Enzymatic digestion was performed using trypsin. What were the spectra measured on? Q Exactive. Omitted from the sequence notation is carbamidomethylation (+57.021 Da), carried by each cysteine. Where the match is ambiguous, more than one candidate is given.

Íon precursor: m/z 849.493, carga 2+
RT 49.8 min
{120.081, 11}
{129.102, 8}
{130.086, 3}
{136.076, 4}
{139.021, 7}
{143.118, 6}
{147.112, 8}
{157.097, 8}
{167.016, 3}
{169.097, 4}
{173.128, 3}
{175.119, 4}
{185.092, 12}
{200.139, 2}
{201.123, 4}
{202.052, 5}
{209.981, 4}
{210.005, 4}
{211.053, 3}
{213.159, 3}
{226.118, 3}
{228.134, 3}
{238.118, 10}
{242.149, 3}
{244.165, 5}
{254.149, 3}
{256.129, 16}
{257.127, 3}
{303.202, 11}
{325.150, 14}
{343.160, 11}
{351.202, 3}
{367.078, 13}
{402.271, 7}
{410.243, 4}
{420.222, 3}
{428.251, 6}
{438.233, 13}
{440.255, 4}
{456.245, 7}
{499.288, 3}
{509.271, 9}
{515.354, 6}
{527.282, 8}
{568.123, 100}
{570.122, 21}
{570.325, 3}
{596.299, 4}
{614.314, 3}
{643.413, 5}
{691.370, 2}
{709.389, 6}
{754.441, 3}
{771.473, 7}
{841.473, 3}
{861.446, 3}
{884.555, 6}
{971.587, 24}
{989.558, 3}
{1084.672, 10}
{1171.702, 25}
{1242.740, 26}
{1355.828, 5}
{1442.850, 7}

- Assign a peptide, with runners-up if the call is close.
  SPASLASLSLQQLVGVK (prob. 99%)

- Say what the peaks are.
  129.102 -> y_1-H2O; 130.086 -> y_1-NH3; 147.112 -> y_1; 157.097 -> a_2; 169.097 -> internal-PA; 173.128 -> internal-SL-CO; 185.092 -> b_2; 201.123 -> internal-SL; 213.159 -> internal-LV; 228.134 -> a_3; 238.118 -> b_3-H2O; 242.149 -> internal-LQ; 256.129 -> b_3; 303.202 -> y_3; 325.150 -> b_4-H2O; 343.160 -> b_4; 402.271 -> y_4; 428.251 -> a_5; 438.233 -> b_5-H2O; 456.245 -> b_5; 499.288 -> a_6; 509.271 -> b_6-H2O; 515.354 -> y_5; 527.282 -> b_6; 596.299 -> b_7-H2O; 614.314 -> b_7; 643.413 -> y_6; 709.389 -> b_8-H2O; 754.441 -> y_7-NH3; 771.473 -> y_7; 884.555 -> y_8; 971.587 -> y_9; 1084.672 -> y_10; 1171.702 -> y_11; 1242.740 -> y_12; 1355.828 -> y_13; 1442.850 -> y_14

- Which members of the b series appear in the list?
  b2, b3, b4, b5, b6 and b7.

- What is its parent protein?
  Prefoldin, alpha subunit protein (TGGT1_315110, A0A125YT65), residues 15 to 31.